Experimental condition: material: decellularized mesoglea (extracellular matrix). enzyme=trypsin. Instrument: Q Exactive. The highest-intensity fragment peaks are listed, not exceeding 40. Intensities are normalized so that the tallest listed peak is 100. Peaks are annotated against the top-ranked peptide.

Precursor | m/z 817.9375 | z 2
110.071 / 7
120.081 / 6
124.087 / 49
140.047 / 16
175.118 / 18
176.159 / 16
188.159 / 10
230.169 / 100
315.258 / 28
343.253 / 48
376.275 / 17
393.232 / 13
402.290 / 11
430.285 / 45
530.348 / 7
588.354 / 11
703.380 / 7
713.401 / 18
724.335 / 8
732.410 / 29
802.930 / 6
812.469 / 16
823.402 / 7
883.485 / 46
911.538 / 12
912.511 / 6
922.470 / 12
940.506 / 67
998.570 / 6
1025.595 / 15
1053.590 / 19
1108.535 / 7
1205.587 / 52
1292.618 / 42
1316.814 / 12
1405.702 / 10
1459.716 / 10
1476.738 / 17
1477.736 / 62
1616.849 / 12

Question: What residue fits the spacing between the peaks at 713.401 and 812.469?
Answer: The spacing of 99.068 matches valine (V), whose residue mass is 99.068.

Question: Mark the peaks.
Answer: {"y1": 175.118, "y6": 724.335, "y7": 823.402, "y8": 922.470, "y10": 1108.535, "y11": 1205.587, "y12": 1292.618, "b1": 343.253, "b2": 430.285, "b5": 713.401, "b6": 812.469, "b7": 911.538, "b8": 998.570, "a1": 315.258, "a2": 402.290, "immonium F": 120.081, "whole tag": 230.169}

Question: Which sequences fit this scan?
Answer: [TMT6plex]-LSPGEVVSFNNSR (99%)

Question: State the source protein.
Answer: Gamma-butyrobetaine dioxygenase (NEMVEDRAFT_v1g243354, A7S7D2), residues 375 to 387 (shared; other genes: 1).